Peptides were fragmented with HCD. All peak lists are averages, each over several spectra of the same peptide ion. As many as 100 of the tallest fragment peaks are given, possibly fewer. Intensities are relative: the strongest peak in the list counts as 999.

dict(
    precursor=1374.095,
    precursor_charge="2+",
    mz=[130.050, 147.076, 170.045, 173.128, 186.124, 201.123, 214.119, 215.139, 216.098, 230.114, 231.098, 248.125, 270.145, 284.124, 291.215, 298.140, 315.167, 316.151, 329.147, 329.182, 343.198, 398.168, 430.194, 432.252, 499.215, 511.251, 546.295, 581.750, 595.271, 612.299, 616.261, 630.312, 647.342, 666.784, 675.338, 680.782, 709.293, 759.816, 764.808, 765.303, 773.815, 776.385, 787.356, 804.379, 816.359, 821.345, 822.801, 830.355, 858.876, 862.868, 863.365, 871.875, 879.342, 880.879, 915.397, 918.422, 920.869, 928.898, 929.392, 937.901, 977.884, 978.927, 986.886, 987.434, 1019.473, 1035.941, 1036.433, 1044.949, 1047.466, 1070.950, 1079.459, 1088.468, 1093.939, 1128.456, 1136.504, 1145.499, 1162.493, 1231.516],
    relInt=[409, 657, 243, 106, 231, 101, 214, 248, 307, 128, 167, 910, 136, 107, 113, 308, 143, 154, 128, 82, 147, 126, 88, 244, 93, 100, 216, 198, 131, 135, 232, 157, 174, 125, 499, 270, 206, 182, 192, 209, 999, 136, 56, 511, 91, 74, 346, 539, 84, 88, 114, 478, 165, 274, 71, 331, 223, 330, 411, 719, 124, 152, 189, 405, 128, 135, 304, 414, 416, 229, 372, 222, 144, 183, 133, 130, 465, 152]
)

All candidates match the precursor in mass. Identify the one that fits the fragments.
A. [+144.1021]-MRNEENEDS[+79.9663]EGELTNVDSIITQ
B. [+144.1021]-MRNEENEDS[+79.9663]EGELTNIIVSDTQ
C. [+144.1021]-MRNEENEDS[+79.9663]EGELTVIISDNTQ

Which one? A, [+144.1021]-MRNEENEDS[+79.9663]EGELTNVDSIITQ. Matches (b and y ions) = 14 for A, 12 for B and 12 for C.

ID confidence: 99%
Annotation: 773.815 b12-H3PO4++; 248.125 y2; 937.901 b15-H3PO4++; 147.076 y1; 830.355 b13-H3PO4++; 804.379 b5; 675.338 b4; 1162.493 b8; 1047.466 b7; 1044.949 b17-H3PO4++; 130.050 y1-NH3; 987.434 b16-H3PO4++; 822.801 b12++; 918.422 b6; 298.140 int. DSI-H2O; 216.098 int. TN; 1036.433 b16++; 880.879 b14-H3PO4++; 215.139 int. LT; 432.252 b2; 186.124 int. NV-CO; 920.869 b14-H2O++; 1088.468 b18-H3PO4++; 546.295 b3; 214.119 int. NV; 709.293 b11-H3PO4++; 986.886 b15++; 1128.456 b18-H2O++; 647.342 a4; 231.098 y2-NH3; 879.342 b13++; 316.151 int. DSI; 1231.516 b9-H3PO4; 343.198 y3-H2O; 1093.939 b17++; 315.167 int. TNV; 776.385 a5; 230.114 y2-H2O; 1019.473 a7; 329.147 int. NVD; 977.884 b15-H2O++; 173.128 int. SI-CO; 201.123 int. SI; 430.194 int. TNVD; 329.182 int. LTN; 787.356 b5-NH3